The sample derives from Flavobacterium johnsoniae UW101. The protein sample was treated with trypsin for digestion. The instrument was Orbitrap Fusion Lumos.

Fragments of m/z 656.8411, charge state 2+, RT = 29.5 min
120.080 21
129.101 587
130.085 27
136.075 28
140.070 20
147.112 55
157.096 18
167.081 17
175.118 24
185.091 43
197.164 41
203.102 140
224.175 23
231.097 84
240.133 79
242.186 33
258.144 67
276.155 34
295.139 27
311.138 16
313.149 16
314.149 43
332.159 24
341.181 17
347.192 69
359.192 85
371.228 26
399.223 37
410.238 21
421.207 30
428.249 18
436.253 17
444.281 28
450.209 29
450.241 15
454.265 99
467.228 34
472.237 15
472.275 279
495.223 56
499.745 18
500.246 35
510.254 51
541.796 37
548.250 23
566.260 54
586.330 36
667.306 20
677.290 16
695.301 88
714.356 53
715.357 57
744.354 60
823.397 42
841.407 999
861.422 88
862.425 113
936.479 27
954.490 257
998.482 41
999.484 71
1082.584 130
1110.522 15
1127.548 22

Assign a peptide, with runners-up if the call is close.
TEKLPSFYAEK
How sure: 0.99

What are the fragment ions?
120.080 -> F immonium; 129.101 -> y1-H2O+; 130.085 -> y1-NH3+; 136.075 -> Y immonium; 147.112 -> y1+; 157.096 -> int. PS-CO; 167.081 -> int. PS-H2O; 185.091 -> int. PS; 203.102 -> a2+; 231.097 -> b2+; 242.186 -> int. KL; 258.144 -> y2-H2O+; 276.155 -> y2+; 311.138 -> int. FY; 314.149 -> int. PSF-H2O; 332.159 -> int. PSF; 341.181 -> b3-H2O+; 347.192 -> y3+; 359.192 -> b3+; 371.228 -> int. EKL; 421.207 -> y7++; 444.281 -> a4+; 454.265 -> b4-H2O+; 472.275 -> b4+; 495.223 -> int. PSFY; 510.254 -> y4+; 541.796 -> y9++; 566.260 -> int. PSFYA; 695.301 -> int. PSFYAE; 744.354 -> y6+; 823.397 -> y7-H2O+; 841.407 -> y7+; 936.479 -> y8-H2O+; 954.490 -> y8+; 1082.584 -> y9+

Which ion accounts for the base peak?
The signal at m/z 841.407 is annotated y7+: the last 7 residues (PSFYAEK), charge 1+.

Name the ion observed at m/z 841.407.
m/z 841.407 = y7+; the last 7 residues (PSFYAEK), charge 1+.